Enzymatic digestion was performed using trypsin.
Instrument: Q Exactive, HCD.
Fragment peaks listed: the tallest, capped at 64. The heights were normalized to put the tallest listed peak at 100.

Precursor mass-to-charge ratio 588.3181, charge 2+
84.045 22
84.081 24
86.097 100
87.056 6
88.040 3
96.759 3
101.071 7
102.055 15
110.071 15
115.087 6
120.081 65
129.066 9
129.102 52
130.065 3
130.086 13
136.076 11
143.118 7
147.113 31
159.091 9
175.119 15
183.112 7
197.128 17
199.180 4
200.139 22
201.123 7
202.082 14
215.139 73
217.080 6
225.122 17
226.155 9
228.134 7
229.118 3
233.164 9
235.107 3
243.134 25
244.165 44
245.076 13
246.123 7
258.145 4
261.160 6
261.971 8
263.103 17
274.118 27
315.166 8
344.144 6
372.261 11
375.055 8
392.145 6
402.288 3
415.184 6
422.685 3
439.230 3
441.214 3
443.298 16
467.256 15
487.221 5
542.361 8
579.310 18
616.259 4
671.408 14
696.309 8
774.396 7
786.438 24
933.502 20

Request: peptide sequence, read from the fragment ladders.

The neutral mass of the precursor (m/z 588.3181, 2+) is 1174.622 Da.

For the y series, read from the C-terminus and start from water plus a proton (19.018):
y1 147.113: +128.095 = K
y2 244.165: +97.052 = P
y3 372.261: +128.096 = K
y4 443.298: +71.037 = A
y5 542.361: +99.063 = V
y6 671.408: +129.047 = E
y7 786.438: +115.030 = D
y8 933.502: +147.064 = F
How far from the last y ion to MH+? 242.13 = a gap that fits E + L/I, or K + N (order open)

These singly charged ions give only part of the sequence: <242.13>FDEVAKPK.

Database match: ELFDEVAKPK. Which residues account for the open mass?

EL accounts for the 242.13 gap (calc. 242.127).
The whole peptide comes to 1174.623 Da, against 1174.622 measured.

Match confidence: 99%
Marked peaks: 84.045 imm E-H2O, 84.081 imm K-NH3, 86.097 imm L/I, 88.040 imm D, 102.055 a1, 120.081 imm F, 129.102 y1-H2O, 130.086 y1-NH3, 147.113 y1, 200.139 AK internal, 201.123 EV-CO internal, 215.139 a2, 217.080 DE-CO internal, 225.122 b2-H2O, 226.155 y2-H2O, 229.118 EV internal, 233.164 LF-CO internal, 235.107 FD-CO internal, 243.134 b2, 244.165 y2, 245.076 DE internal, 261.160 LF internal, 263.103 FD internal, 344.144 DEV internal, 372.261 y3, 392.145 FDE internal, 415.184 DEVA internal, 443.298 y4, 467.256 y8²⁺, 487.221 b4-H2O, 542.361 y5, 579.310 prec-H2O²⁺, 616.259 b5-H2O, 671.408 y6, 786.438 y7, 933.502 y8